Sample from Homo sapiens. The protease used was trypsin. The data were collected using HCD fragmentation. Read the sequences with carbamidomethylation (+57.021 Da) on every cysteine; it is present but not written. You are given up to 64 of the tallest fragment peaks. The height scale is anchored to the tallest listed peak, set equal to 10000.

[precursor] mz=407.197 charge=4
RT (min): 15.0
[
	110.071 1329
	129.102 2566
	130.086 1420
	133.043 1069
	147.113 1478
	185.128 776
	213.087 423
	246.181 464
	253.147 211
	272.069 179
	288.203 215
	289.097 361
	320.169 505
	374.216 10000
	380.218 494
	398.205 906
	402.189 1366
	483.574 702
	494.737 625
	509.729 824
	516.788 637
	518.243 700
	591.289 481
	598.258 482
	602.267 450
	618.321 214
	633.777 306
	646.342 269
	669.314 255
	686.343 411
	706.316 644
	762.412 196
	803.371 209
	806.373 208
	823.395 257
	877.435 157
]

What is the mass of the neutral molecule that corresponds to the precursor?
The calculation (m/z − 1.00728) × 4 returns 1624.759 Da.

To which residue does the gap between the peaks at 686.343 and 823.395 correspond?
Peak-to-peak difference 137.052; matches histidine (H), residue mass 137.059.

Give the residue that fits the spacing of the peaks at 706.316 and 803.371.
The separation is 97.055, consistent with proline (P) at residue mass 97.053.

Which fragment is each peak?
y1 +K at 147.11 | y2 +V at 246.18 | y5 +CAN at 591.29 | y6 +D at 706.32 | y7 +P at 803.37 | y7++ at 402.19 | b2 +CQ at 289.10 | b5 +LQR at 686.34 | b6 +H at 823.40 | b8++ +PD at 518.24 | b9++ +C at 598.26 | b10++ +A at 633.78 | y1-H2O at 129.10 | y1-NH3 at 130.09 | b2-NH3 at 272.07 | b5-NH3 at 669.31 | b6-NH3 at 806.37 | b8-NH3++ at 509.73 | a1 at 133.04 | imm H at 110.07

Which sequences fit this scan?
CQLQRHPDCANVK (prob. 99%)

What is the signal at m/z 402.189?
The ion y7++ accounts for m/z 402.189: the last 7 residues (PDCANVK), charge 2+.

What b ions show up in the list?
b2, b5, b6, b8, b9 and b10.

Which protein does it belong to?
E3 ubiquitin-protein ligase TRIP12 (TRIP12, Q14669), residues 1268 to 1280.

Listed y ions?
y1, y2, y5, y6 and y7.